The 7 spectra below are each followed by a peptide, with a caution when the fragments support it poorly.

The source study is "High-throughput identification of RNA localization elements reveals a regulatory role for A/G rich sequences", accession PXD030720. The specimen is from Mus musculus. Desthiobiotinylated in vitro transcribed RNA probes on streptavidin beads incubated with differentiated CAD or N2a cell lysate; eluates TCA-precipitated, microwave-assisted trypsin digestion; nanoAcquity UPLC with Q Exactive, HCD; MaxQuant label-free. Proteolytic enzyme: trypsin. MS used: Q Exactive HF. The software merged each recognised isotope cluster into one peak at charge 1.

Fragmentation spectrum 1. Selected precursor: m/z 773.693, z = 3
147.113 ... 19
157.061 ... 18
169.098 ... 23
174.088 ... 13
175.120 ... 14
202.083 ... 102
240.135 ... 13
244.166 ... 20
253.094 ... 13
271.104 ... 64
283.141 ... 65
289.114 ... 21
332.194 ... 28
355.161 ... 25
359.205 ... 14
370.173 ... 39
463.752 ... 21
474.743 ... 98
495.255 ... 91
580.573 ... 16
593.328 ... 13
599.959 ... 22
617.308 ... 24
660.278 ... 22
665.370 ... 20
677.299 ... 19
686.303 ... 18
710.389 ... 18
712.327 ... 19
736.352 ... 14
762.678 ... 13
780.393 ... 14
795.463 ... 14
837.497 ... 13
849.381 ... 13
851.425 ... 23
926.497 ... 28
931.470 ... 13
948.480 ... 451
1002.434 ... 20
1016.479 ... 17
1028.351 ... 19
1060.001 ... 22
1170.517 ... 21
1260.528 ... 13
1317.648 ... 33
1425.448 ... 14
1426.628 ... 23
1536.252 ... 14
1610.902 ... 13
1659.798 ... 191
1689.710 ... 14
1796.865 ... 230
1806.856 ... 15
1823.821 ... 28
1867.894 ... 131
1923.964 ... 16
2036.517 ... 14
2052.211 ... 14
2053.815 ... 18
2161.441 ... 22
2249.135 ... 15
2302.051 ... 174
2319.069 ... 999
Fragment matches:
147.11  y1
332.19  y3
495.26  y4
665.37  y6
780.39  y7
851.43  y8
948.48  y9
474.74  y9++
1317.65  y13
1659.80  y17
1796.87  y18
1867.89  y19
202.08  b2
289.11  b3
660.28  b6
1002.43  b10
686.30  b14++
271.10  b3-H2O
677.30  b14-H2O++
174.09  a2
2319.07  prec
169.10  internal-PA
283.14  internal-N(-nh3)GK
355.16  internal-PADA
370.17  internal-SN(-nh3)GK
Match: NSSYAHGGLDSN(-nh3)GKPADAVYGQK, weak
Precursor neutral mass: 2318.057 Da

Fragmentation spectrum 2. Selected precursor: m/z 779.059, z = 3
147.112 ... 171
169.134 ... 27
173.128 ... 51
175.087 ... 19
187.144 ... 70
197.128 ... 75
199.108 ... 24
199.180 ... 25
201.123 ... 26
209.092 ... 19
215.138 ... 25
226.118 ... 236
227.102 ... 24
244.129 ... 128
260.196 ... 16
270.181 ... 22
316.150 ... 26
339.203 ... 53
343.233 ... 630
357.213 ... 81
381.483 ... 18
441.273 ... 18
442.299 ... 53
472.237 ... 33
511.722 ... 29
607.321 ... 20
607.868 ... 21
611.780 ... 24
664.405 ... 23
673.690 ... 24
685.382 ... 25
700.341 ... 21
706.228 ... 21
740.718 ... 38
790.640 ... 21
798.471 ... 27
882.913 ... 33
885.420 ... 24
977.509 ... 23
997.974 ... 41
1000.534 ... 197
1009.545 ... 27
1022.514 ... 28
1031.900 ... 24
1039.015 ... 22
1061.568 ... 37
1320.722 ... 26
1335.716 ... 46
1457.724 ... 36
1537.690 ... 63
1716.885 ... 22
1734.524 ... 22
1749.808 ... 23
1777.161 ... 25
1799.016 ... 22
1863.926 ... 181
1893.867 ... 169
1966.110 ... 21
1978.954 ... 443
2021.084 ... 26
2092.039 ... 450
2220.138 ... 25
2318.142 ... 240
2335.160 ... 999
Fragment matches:
147.11  y1
343.23  y3
442.30  y4
685.38  y6
798.47  y7
1000.53  y9
1863.93  y17
1978.95  y18
2092.04  y19
2220.14  y20
740.72  y20+++
244.13  b2
357.21  b3
472.24  b4
511.72  b9++
611.78  b11++
1537.69  b14
882.91  b16++
1893.87  b17
226.12  b2-H2O
227.10  b2-NH3
339.20  b3-H2O
2335.16  prec
169.13  internal-VP-CO
173.13  internal-LS-CO
197.13  internal-VP
201.12  internal-LS
316.15  internal-LSD
Match: DKLDGNELDLSLSDLNEVPVK plus a sodium ion in place of a proton (+21.982 Da), site not determined, strong
Precursor neutral mass: 2334.155 Da

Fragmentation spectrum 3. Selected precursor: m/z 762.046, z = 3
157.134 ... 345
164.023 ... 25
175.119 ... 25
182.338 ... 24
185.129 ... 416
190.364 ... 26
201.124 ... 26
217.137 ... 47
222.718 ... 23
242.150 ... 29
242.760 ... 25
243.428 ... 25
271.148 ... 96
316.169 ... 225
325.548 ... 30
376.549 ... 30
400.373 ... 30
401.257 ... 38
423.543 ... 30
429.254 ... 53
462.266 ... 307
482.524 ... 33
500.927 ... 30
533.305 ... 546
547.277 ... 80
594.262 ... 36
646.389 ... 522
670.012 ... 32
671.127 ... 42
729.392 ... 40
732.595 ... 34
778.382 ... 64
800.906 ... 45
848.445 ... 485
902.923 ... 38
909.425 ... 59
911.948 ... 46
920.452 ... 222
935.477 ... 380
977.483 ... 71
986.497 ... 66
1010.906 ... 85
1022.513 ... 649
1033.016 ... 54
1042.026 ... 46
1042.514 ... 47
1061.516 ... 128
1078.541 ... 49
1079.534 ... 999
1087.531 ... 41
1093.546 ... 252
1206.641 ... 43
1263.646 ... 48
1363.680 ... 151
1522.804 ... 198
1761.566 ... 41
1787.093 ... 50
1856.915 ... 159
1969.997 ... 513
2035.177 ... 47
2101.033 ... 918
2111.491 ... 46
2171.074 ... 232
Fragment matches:
175.12  y1
462.27  y4
533.31  y5
646.39  y6
848.45  y8
935.48  y9
1022.51  y10
1079.53  y11
1363.68  y14
185.13  b2
316.17  b3
429.25  b4
1061.52  y11-H2O
902.92  b18-H2O++
157.13  a2
401.26  a4
201.12  internal-TV
Match: LAMLQ(-nh3)EH(ox)VGNLGSSSDLASTVR, weak; or LAM(ox)LQ(-nh3)EHVGNLGSSSDLASTVR, very weak
Precursor neutral mass: 2283.116 Da

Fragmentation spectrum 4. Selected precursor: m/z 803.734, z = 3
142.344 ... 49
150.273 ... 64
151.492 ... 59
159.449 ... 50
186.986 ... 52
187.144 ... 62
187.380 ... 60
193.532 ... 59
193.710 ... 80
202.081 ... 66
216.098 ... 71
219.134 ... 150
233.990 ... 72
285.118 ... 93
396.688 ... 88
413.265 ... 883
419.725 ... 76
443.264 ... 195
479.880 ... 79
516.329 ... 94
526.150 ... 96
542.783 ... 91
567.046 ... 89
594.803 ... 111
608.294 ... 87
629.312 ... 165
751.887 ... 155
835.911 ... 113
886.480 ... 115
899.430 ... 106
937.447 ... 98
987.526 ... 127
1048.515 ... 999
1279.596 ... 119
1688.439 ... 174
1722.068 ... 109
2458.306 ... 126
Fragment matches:
219.13  y2
608.29  y6
516.33  b4
886.48  b8
987.53  b9
594.80  b11++
751.89  b14++
629.31  b12-H2O++
835.91  b16-H2O++
Match: VLFRPSDATNSSNLDALSSNTSL, strong
Mods: none
Theoretical neutral mass: 2408.1819 Da
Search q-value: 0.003
Precursor neutral mass: 2408.180 Da

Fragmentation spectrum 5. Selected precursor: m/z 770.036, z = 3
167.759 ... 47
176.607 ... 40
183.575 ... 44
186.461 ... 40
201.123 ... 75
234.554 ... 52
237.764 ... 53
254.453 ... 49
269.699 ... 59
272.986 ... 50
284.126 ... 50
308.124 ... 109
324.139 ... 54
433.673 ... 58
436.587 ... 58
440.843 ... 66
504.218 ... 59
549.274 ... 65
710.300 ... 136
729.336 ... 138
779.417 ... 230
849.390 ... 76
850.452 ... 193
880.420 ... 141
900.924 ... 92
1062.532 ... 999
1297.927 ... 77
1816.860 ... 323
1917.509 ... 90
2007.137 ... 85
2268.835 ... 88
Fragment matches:
779.42  y7
850.45  y8
1062.53  y10
880.42  y17++
1816.86  y18
201.12  b2
284.13  internal-PAD
308.12  internal-SGY
Match: LSGYAGPADGTQQPDAPEHAVAR, strong
Mods: none
Theoretical neutral mass: 2307.0880 Da
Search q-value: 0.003
Precursor neutral mass: 2307.086 Da

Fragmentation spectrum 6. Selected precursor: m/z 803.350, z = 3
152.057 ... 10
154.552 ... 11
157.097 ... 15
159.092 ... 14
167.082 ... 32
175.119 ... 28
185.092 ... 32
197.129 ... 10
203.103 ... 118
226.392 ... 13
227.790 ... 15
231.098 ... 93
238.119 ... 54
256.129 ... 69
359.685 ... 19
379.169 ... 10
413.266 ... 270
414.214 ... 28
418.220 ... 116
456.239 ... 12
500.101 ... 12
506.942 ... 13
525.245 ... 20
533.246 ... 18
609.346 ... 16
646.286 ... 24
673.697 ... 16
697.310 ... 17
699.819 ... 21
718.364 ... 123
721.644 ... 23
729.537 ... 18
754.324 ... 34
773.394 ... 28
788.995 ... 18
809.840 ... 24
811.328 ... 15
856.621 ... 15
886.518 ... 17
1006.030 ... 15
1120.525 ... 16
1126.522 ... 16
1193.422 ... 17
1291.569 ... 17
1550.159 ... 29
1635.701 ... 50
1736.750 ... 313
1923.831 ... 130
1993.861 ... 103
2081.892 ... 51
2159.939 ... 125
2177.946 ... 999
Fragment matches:
175.12  y1
418.22  y3
533.25  y4
718.36  y6
359.69  y6++
1291.57  y12
646.29  y12++
754.32  y14++
1635.70  y15
1736.75  y16
1993.86  y18
2177.95  y20
231.10  b2
809.84  y15-NH3++
2159.94  y20-H2O
203.10  a2
157.10  internal-PS-CO
167.08  internal-PS-H2O
185.09  internal-PS
238.12  internal-PSA-H2O
256.13  internal-PSA
159.09  Imm-W
Match: TEPSAWTQDTGDTNAN(deam)GKDWGR, strong
Mods: deamidation on N16
Theoretical neutral mass: 2407.0313 Da
Precursor neutral mass: 2407.028 Da

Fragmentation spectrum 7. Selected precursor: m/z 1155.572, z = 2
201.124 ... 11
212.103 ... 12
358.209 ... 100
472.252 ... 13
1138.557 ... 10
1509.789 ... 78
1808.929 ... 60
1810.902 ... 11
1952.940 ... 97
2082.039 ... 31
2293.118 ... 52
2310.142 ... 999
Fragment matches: nothing assigned
Match: no peptide assigned
Precursor neutral mass: 2309.129 Da